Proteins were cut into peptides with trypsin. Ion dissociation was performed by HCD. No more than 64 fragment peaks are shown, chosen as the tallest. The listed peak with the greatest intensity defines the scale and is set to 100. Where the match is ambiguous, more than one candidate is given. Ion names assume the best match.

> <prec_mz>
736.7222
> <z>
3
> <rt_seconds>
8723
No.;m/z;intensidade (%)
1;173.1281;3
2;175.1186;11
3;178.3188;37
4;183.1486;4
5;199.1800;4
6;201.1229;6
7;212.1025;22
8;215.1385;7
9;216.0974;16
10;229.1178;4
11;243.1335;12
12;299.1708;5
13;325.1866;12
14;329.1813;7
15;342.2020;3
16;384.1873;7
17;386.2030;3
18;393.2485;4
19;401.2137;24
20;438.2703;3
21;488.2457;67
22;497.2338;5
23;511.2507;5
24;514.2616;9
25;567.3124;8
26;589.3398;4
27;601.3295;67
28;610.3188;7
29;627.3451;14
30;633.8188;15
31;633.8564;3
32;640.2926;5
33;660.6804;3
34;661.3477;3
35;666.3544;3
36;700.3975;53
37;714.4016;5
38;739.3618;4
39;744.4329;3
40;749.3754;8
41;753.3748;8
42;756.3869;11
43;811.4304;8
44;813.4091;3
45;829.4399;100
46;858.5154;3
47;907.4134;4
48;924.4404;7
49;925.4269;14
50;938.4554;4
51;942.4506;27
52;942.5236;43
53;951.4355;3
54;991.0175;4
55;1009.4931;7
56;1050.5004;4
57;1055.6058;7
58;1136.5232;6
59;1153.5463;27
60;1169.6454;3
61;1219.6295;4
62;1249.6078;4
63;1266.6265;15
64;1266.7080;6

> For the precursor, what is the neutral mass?
Mass (neutral) 2207.145 Da, computed as (m/z − 1.00728) × 3.

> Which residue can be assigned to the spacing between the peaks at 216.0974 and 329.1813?
Gap 113.0839: leucine or isoleucine (L/I), residue mass 113.0841.

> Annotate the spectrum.
173.1281 (internal LS-CO), 175.1186 (y1), 201.1229 (internal LS), 212.1025 (internal PN), 215.1385 (internal IE-CO), 216.0974 (b2), 229.1178 (internal EV), 243.1335 (internal IE), 299.1708 (internal LGQ), 325.1866 (internal PNL), 329.1813 (b3), 342.2020 (internal LEV), 384.1873 (y3-NH3), 386.2030 (b4), 401.2137 (y3), 438.2703 (internal PNLL), 488.2457 (y4), 497.2338 (b5-NH3), 514.2616 (b5), 567.3124 (internal PNLLE), 601.3295 (y5), 610.3188 (b6-NH3), 627.3451 (b6), 633.8564 (y11++), 700.3975 (y6), 739.3618 (b7-NH3), 756.3869 (b7), 811.4304 (y7-H2O), 813.4091 (b8), 829.4399 (y7), 924.4404 (b9-H2O), 925.4269 (b9-NH3), 942.4506 (b9), 942.5236 (y8), 1055.6058 (y9), 1136.5232 (b11-NH3), 1153.5463 (b11), 1169.6454 (y10), 1249.6078 (b12-NH3), 1266.6265 (b12), 1266.7080 (y11)

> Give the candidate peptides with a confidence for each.
TNLGQIEGEPNLLEVLSPER [99%]

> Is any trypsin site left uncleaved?
Missed cleavages: none.

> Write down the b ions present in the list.
b2, b3, b4, b5, b6, b7, b8, b9, b11 and b12.